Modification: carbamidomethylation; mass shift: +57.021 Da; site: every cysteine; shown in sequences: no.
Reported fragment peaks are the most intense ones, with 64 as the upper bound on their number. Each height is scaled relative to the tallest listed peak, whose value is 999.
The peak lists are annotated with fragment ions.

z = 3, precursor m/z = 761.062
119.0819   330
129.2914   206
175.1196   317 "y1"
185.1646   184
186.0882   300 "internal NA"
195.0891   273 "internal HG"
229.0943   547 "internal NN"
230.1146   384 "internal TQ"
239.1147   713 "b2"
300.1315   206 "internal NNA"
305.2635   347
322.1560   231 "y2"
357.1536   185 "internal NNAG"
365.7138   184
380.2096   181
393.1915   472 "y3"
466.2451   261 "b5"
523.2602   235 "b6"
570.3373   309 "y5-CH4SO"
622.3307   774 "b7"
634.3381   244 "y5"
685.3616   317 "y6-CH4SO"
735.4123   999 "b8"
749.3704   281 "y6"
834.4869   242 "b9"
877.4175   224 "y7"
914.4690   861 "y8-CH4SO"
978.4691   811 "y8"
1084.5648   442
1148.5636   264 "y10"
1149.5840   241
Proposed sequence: THGGIGVLVNNAGITQDQLAM(ox)R
Probability correct: 0.99
Other candidates: nothing close
Modifications: oxidation on M21
Molecular formula: C95H161N31O32S
Calculated mass: 2280.1645 Da
Bond coverage: 14 of 21
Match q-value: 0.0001
Protein: 3-oxoacyl-[acyl-carrier-protein] reductase (fabG, Q0K8M1)
Protein's organism: Cupriavidus necator
Stretches of unproven order: T1-H2, G3-I5, N10-A12, G13-I14, Q18-L19

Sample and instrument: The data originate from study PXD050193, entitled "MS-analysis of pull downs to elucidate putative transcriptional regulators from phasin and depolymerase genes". Sample organism: Cupriavidus necator H16. Recorded for this sample: strain: Re2058/pCB113 (derived from H16); material: promoter pull-down eluate from crude protein extract; medium: mineral salts medium with canola oil and urea; treatment: promoter DNA pull-down. Proteins were digested with trypsin. Spectra from Q Exactive HF. Multiply charged fragments may be listed at their singly charged m/z, since the data were charge-deconvoluted.